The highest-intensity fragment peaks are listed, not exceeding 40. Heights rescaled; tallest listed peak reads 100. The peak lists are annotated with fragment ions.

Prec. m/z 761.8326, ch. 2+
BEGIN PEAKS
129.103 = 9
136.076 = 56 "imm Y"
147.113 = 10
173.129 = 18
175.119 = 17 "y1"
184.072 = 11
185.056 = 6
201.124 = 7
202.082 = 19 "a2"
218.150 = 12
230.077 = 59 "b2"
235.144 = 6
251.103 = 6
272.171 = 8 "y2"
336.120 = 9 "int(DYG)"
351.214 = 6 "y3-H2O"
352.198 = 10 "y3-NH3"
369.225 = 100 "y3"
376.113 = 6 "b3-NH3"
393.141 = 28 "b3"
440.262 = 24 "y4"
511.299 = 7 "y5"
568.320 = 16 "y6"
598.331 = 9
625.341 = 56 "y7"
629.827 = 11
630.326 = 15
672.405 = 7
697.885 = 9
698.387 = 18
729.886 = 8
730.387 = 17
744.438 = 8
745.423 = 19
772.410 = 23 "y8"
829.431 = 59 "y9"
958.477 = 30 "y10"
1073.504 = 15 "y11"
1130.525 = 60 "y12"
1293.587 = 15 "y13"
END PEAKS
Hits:
  NDYGDEGFGGAAPPR | high, 99%
Mods: none | Molecular formula: C65H91N19O24 | Calculated mass: 1521.6484 Da | Matched intensity: 75% | Protein: Phosphatidylethanolamine-binding family protein (C7S16_2486, A0AAW9D5Q2) | Position in protein: 102-116 | Taxon: Burkholderia thailandensis | Measured neutral mass: 1521.651 Da | Residues whose order the peaks leave open: N1-D2

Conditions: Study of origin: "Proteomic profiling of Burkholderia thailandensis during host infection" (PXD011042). Species in the dataset: Homo sapiens and Burkholderia thailandensis. The sample: extract: total lysate (input); fraction: gel band 9. The peptides result from digestion with trypsin. Data acquired on Q Exactive.